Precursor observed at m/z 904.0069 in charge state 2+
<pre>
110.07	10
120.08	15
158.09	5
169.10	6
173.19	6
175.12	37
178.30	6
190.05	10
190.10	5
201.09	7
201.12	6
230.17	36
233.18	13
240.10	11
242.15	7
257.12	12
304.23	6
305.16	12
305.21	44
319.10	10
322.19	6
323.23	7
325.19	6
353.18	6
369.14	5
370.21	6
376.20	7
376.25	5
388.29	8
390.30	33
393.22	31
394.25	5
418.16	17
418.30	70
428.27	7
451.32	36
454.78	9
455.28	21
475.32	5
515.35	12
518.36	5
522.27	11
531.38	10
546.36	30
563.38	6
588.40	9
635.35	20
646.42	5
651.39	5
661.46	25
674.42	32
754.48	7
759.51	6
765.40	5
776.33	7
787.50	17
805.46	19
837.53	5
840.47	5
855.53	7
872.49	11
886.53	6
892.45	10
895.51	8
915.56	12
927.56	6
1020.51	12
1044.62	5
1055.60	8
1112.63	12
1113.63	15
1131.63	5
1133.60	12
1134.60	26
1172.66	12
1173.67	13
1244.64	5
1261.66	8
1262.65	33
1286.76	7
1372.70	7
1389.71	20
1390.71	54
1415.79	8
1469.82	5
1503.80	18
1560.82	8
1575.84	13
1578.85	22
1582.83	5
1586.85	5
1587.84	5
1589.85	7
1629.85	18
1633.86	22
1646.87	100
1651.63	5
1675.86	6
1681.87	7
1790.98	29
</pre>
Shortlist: {"[TMTpro]-LQQLQQELEAFR": "high, 99%"}
Protein match: Tyrosine-protein phosphatase non-receptor type 23 (Ptpn23, Q6PB44) | Organism: Mus musculus | Precursor neutral mass: 1805.999 Da | Stretches of unproven order: Q6-E7
Fragment assignments: y1 175.12, y2 322.19, y3 393.22, y4 522.27, y5 635.35, y7 892.45, y8 1020.51, y9 1133.60, y10 1261.66, y11 1389.71, b1 418.30, b2 546.36, b3 674.42, b4 787.50, b5 915.56, b7 1172.66, y1-NH3 158.09, y2-NH3 305.16, y3-NH3 376.20, y10-NH3 1244.64, a1 390.30, a2 518.36, a3 646.42, a4 759.51, int(QQL) 370.21, F immonium 120.08, intact tag 305.21, b7 iso1 1173.67

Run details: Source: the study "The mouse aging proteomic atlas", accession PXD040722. Sample origin: Mus musculus. Sample details: strain: C57BL/6J; genotype: wild type; mixed in run: ages 6, 15, 24 and 30 months. Protease for the digest: trypsin. The peptides were measured on Orbitrap Fusion Lumos.